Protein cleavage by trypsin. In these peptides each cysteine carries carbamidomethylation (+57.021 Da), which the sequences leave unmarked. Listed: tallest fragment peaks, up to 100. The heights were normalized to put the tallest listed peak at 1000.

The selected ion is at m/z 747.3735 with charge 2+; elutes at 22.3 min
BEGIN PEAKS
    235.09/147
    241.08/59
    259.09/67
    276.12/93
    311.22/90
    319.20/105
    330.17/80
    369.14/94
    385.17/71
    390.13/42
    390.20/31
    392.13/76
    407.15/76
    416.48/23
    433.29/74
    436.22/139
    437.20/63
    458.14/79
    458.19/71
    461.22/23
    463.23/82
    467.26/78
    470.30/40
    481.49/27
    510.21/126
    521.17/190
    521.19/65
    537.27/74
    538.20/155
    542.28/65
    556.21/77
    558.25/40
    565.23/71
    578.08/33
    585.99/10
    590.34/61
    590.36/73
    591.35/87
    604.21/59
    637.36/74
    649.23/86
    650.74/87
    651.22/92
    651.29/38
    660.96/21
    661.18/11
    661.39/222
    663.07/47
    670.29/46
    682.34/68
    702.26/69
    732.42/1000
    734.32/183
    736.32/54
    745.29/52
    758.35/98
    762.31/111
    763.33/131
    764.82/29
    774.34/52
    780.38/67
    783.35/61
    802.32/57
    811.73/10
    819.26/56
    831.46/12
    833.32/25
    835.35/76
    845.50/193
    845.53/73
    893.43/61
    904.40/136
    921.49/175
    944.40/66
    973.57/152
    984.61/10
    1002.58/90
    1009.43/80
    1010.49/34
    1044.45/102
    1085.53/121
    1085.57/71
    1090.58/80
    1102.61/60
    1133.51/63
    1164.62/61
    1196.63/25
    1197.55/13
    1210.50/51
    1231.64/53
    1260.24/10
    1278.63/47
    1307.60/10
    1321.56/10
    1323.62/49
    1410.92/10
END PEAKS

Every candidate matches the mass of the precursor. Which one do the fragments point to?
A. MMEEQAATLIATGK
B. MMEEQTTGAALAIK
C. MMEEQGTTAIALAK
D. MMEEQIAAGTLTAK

(D)
Number of matched b and y ions: 7 for A, 7 for B, 7 for C and 13 for D.

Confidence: confident, 99%
Annotation:
a2	235.09
y3	319.20
internal-MEE	390.13
b3	392.13
b4	521.17
y6	590.34
b5	649.23
y7	661.39
y8	732.42
a6	734.32
b6-NH3	745.29
b6	762.31
y9	845.50
b8	904.40
b9-NH3	944.40
y10	973.57
b10-H2O	1044.45
y11-NH3	1085.57
y11	1102.61
y12	1231.64